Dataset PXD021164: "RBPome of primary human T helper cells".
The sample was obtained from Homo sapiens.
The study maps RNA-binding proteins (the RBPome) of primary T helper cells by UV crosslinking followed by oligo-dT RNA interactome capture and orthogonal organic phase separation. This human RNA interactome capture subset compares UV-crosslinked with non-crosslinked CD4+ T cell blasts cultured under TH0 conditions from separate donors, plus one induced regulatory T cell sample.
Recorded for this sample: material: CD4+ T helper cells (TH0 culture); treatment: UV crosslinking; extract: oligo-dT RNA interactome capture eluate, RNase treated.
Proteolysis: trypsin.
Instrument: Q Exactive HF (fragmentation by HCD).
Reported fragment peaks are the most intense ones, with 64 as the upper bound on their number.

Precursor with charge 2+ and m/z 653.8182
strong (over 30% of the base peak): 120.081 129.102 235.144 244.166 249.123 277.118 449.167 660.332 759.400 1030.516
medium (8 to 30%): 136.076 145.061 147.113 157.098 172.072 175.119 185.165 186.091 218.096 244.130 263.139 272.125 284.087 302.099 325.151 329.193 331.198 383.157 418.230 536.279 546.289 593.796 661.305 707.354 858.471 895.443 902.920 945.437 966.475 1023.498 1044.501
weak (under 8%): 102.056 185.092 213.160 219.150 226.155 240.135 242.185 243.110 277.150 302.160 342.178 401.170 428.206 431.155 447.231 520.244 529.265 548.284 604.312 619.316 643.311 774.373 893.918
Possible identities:
1. FED[Carbamidomethyl]VVNQSSPK	probable
Modified residues: carbamidomethylation on D3 | Formula: C56H87N15O21 | Monoisotopic mass: 1305.6201 Da | Precursor error: +1.3 ppm | Share of listed intensity explained: 63%
Fragment matches: 147.113 is y1 | 244.166 is y2 | 331.198 is y3 | 418.230 is y4 | 546.289 is y5 | 660.332 is y6 | 759.400 is y7 | 858.471 is y8 | 1030.516 is y9 | 277.118 is b2 | 449.167 is b3 | 129.102 is y1-H2O | 226.155 is y2-H2O | 529.265 is y5-NH3 | 643.311 is y6-NH3 | 431.155 is b3-H2O | 249.123 is a2 | 157.098 is internal SP-CO | 185.092 is internal SP | 243.110 is internal NQ | 244.130 is internal D[Carbamidomethyl]V-CO | 272.125 is internal D[Carbamidomethyl]V | 284.087 is internal ED[Carbamidomethyl]-H2O | 302.099 is internal ED[Carbamidomethyl] | 342.178 is internal VNQ | 383.157 is internal ED[Carbamidomethyl]V-H2O | 401.170 is internal ED[Carbamidomethyl]V | 102.056 is immonium E | 120.081 is immonium F